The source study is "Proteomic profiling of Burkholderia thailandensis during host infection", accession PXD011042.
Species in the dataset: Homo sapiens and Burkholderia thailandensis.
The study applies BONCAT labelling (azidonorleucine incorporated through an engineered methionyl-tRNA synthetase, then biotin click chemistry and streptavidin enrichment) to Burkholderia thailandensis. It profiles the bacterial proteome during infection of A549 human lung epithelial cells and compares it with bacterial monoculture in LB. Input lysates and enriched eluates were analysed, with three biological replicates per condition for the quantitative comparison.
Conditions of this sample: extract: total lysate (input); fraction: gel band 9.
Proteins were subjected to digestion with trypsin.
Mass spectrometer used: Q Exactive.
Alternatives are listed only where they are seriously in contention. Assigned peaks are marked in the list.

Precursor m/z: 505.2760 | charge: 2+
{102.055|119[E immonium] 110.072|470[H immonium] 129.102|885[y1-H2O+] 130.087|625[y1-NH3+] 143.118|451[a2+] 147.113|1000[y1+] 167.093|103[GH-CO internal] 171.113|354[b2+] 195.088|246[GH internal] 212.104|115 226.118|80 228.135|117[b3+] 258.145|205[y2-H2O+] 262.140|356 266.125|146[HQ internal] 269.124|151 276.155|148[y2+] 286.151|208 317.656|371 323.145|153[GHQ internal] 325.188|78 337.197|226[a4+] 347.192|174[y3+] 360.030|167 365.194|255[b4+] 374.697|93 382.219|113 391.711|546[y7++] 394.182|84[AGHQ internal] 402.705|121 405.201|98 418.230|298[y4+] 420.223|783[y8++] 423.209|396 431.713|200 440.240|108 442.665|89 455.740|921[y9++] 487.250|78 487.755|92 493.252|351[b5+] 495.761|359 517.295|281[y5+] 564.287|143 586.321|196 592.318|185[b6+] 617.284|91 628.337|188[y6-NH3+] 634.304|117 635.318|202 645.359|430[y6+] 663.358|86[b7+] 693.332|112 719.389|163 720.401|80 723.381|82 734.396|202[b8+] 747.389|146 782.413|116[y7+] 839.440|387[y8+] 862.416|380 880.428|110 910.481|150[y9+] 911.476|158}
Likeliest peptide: VAGHQVAAEK [0.99]
Mods: none
Error: +2.2 ppm
Backbone bonds with an ion: 9 of 9
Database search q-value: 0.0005
Source protein: Enoyl-CoA hydratase/isomerase family protein (C7S16_2903, A0AAW9D7B3)
Species: Burkholderia thailandensis
Measured neutral mass: 1008.537 Da
Order not fixed by the main ion series: none